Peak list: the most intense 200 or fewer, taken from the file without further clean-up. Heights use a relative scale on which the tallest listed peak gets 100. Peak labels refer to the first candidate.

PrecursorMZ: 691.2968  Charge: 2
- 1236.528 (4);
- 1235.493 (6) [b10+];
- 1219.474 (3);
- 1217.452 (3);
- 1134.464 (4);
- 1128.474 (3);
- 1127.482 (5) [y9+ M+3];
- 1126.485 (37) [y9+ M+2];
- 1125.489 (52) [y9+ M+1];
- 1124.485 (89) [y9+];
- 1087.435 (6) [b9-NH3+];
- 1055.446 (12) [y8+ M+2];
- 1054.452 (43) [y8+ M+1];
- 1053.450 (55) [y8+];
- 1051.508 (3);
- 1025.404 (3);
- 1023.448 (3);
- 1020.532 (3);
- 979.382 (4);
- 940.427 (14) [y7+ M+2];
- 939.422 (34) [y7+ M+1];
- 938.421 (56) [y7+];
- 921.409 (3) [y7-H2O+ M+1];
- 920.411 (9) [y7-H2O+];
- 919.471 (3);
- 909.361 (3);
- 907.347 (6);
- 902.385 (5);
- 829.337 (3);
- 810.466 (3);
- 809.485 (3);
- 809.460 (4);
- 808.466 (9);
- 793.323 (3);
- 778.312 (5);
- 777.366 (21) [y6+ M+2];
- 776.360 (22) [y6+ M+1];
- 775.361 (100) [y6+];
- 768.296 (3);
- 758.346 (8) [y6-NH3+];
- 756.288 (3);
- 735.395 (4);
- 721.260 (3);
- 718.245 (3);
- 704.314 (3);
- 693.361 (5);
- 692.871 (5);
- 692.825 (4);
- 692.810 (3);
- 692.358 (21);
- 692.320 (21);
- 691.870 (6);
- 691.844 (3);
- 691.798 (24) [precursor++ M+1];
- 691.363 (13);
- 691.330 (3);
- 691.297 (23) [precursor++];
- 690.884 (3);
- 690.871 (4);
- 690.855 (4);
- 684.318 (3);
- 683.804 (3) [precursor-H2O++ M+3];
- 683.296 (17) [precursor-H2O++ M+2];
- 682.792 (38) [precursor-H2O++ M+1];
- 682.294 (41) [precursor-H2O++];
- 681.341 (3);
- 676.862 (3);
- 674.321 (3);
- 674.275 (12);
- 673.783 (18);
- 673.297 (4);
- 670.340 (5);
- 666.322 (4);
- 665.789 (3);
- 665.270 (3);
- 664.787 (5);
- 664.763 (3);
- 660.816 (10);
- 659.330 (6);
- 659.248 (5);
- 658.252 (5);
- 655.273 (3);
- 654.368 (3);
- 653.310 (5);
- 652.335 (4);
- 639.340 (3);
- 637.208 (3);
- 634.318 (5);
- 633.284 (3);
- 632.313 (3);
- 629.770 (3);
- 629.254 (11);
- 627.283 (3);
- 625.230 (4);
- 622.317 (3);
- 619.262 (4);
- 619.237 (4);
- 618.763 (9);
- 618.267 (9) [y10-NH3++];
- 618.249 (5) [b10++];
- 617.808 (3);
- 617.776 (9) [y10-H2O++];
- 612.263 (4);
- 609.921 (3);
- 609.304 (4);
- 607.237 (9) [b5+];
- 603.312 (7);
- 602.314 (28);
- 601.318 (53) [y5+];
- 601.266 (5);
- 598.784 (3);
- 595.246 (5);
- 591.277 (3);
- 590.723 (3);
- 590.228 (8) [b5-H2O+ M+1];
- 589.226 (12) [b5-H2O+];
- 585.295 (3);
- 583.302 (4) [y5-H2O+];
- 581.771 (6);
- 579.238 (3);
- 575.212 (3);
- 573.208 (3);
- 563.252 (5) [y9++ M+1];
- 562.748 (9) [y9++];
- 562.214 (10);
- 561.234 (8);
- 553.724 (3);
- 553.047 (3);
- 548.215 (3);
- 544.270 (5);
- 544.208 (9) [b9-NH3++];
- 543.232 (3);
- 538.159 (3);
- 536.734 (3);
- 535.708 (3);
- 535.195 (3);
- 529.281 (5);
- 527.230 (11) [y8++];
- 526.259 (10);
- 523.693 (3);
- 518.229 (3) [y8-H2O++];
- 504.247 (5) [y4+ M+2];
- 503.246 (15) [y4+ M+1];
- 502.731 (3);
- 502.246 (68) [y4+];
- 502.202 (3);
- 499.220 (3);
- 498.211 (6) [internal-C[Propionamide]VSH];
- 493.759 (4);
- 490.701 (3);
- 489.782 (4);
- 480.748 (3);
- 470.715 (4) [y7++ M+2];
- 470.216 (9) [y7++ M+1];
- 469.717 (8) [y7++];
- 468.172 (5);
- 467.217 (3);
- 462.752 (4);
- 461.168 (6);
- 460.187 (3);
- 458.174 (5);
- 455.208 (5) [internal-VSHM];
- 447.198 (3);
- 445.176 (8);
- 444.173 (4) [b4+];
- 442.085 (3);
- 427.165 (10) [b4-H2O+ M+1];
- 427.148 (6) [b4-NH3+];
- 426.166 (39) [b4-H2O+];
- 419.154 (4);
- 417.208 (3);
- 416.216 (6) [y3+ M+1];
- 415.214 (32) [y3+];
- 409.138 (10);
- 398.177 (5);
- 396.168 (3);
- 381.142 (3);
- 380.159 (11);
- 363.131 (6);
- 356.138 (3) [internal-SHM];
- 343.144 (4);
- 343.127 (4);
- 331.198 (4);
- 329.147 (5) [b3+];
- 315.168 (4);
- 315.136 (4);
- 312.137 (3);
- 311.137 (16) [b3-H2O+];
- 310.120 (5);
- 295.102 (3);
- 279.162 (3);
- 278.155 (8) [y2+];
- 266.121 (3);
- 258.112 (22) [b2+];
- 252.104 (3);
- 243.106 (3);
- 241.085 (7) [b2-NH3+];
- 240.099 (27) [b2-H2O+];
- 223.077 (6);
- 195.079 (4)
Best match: EQADYC[Propionamide]VSHMK [0.99]
Elemental formula: C57H88N16O20S2; Mass error: -0.8 ppm; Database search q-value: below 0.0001; Protein match: Spectrin alpha chain, non-erythrocytic 1 (SPTAN1, Q13813); Protein's organism: Homo sapiens; Order not shown by the fragments: E1-Q2

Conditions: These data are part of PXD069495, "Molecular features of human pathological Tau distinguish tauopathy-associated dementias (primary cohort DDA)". Sample species: Homo sapiens. Conditions of this sample: material: cerebral cortex; clinical group: chronic traumatic encephalopathy; extract: sarkosyl-insoluble fraction. Digestion was done with trypsin. Analysis was carried out on timsTOF Pro.